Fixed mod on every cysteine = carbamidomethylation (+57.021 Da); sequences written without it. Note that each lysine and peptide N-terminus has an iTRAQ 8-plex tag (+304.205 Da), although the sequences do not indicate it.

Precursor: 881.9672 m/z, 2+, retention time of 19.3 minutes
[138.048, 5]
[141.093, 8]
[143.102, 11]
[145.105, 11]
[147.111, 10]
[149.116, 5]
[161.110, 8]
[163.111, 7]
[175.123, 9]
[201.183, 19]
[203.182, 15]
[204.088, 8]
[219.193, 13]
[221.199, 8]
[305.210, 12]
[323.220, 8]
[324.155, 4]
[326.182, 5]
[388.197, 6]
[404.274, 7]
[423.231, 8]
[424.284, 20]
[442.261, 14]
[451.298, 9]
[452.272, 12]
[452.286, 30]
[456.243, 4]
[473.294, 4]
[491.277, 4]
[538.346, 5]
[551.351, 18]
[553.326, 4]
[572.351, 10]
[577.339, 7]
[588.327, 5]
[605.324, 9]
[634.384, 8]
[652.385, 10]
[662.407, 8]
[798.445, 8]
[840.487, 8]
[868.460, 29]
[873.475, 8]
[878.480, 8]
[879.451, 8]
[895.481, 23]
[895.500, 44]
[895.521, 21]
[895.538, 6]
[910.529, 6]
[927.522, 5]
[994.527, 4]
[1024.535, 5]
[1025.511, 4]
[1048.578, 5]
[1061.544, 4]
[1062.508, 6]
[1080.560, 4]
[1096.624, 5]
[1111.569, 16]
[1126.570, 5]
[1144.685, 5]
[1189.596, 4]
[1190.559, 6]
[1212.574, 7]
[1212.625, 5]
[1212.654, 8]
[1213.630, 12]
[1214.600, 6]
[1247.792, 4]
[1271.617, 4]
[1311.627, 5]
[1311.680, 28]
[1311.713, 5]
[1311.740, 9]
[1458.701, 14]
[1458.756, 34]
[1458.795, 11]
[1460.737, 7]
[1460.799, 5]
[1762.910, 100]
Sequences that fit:
#1 FVTSEPPEVVQAR - very strong, 99%
PTMs: only the fixed ones | Molecular formula: C72[13C]7H127N20[15N]O24 | Theoretical neutral mass: 1761.9568 Da | Matched intensity: 33% | Bonds covered: 9 of 12 | Source protein: Sulfite reductase [ferredoxin], chloroplastic (Ahy_B03g067018, A0A445A5G2) | Location: 243-255 | Taxon: Arachis hypogaea | Order not fixed by the main ion series: P7-E8, V10-A12
Peak annotations: 175.12 = y1 | 305.21 = intact tag | 324.16 = EPP internal | 424.28 = a1 | 452.29 = b1 | 456.24 = y4-NH3 | 473.29 = y4 | 551.35 = b2 | 572.35 = y5 | 634.38 = b3-H2O | 652.39 = b3 | 798.45 = y7 | 840.49 = a5 | 868.46 = b5 | 873.48 = prec-NH3++ | 878.48 = y8-NH3 | 895.50 = y8 | 1024.54 = y9 | 1111.57 = y10 | 1212.63 = y11 | 1311.68 = y12

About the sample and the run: The sample analysed here came from Arachis hypogaea. Conditions of this sample: run type: fraction series; material: shell; extract: high-pH reversed-phase peptide fraction; itraq channels: mixed treatment conditions. The protease used was trypsin. Measured on TripleTOF 5600.